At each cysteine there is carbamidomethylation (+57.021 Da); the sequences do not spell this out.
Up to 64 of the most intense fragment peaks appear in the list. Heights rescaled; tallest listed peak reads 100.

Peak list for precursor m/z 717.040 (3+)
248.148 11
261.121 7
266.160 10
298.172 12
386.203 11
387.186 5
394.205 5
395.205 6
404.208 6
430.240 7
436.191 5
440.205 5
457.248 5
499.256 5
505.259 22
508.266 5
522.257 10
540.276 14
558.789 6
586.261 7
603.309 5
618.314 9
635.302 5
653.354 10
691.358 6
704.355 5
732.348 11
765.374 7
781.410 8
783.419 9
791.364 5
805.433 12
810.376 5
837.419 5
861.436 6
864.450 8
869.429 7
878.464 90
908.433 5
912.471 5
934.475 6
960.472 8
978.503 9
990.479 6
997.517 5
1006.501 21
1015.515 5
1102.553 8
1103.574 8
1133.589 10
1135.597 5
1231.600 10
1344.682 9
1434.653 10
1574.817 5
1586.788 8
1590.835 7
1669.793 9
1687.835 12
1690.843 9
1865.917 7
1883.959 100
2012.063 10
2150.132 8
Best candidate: HKPVTNQIESHPYLTQEK, near certain, 99%
Mods: none
Formula: C95H149N27O30
Backbone bonds with an ion: 11 of 17
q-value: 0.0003
Protein's organism: Mus musculus
Ion assignments: {"248.15": "b2-H2O", "266.16": "b2", "386.20": "y3-H2O", "387.19": "y3-NH3", "499.26": "y8-H2O(2+)", "505.26": "y4", "508.27": "y8(2+)", "540.28": "int PVTNQ", "558.79": "b10-H2O(2+)", "781.41": "y6", "805.43": "b7", "861.44": "y7-NH3", "864.45": "b15-H2O(2+)", "878.46": "y7", "997.52": "y8-H2O", "1015.52": "y8", "1102.55": "y9", "1231.60": "y10", "1344.68": "y11", "1586.79": "y13", "1687.84": "y14", "1883.96": "y16", "2012.06": "y17"}

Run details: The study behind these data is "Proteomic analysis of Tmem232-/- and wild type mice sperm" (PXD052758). Source species: Mus musculus. Experimental condition: material: sperm from caudal epididymis; time: 8 weeks old; multiplexed genotypes: Tmem232 knockout and wild type. The enzyme used for digestion was trypsin. Measured on timsTOF Pro. Processing: isotope clusters collapsed and converted to charge 1; other peaks left as measured.